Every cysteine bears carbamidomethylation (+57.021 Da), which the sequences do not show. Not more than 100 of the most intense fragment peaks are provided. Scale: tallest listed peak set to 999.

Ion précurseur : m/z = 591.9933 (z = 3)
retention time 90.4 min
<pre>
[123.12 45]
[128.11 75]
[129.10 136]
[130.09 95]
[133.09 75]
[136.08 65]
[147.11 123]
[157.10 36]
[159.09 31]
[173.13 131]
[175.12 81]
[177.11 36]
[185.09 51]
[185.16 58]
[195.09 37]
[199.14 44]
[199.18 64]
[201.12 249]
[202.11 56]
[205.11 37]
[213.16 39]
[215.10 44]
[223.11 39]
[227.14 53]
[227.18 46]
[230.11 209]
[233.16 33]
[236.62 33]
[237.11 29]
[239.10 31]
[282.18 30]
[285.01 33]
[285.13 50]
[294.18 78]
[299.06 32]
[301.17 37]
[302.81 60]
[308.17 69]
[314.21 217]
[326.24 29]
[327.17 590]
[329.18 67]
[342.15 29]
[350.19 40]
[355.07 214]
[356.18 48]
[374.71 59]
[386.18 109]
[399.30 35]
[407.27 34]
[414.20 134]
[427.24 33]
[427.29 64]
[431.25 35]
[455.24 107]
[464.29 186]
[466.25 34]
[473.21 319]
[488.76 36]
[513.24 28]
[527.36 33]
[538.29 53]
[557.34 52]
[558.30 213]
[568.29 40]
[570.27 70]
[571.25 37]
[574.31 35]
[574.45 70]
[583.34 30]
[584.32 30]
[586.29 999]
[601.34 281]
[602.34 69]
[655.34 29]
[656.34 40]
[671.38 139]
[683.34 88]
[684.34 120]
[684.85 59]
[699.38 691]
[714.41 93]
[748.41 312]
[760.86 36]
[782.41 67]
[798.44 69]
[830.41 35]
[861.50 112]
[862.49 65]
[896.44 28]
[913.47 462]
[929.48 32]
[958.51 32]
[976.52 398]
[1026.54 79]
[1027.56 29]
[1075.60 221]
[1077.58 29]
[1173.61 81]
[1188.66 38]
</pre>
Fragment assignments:
ion	m/z
y1-H2O	129.10
y1-NH3	130.09
y1	147.11
int. SI-CO	173.13
int. IV-CO	185.16
int. HG	195.09
int. II-CO	199.18
int. SI	201.12
int. IV	213.16
int. VD	215.10
int. II	227.18
b4^2	237.11
b5-NH3^2	285.13
y2	294.18
y5^2	301.17
int. HGL	308.17
int. SII	314.21
int. FHG	342.15
b6^2	350.19
y6^2	374.71
b3	386.18
y3	407.27
y7^2	431.25
int. IFHG	455.24
y4	464.29
b4	473.21
y8^2	488.76
int. DIFH	513.24
y9^2	538.29
a5	558.30
b5-H2O	568.29
y5-NH3	584.32
b5	586.29
y5	601.34
a6	671.38
b6	699.38
y6	748.41
b7	798.44
y7	861.50
b8-NH3	896.44
b8	913.47
y8-H2O	958.51
y8	976.52
b9	1026.54
y9	1075.60
b10	1173.61
y10	1188.66
Match: RNDSIIVDIFHGLFK
Probability: 99%
Molecular formula: C82H128N22O22 | Monoisotopic mass: 1772.9574 Da | Mass error: +0.4 ppm | Matched intensity: 66% | Protein match: Ubiquitin carboxyl-terminal hydrolase 15 (Usp15, Q8R5H1) | Organism: Mus musculus | Neutral mass: 1772.958 Da | Order taken from the database: R1-D3

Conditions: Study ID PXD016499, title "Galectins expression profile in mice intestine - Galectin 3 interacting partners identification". The sample under study is from Mus musculus. Sample conditions: strain: C57BL/6; material: jejunum enterocytes. Proteins were proteolysed with trypsin. How were the ions fragmented? By HCD.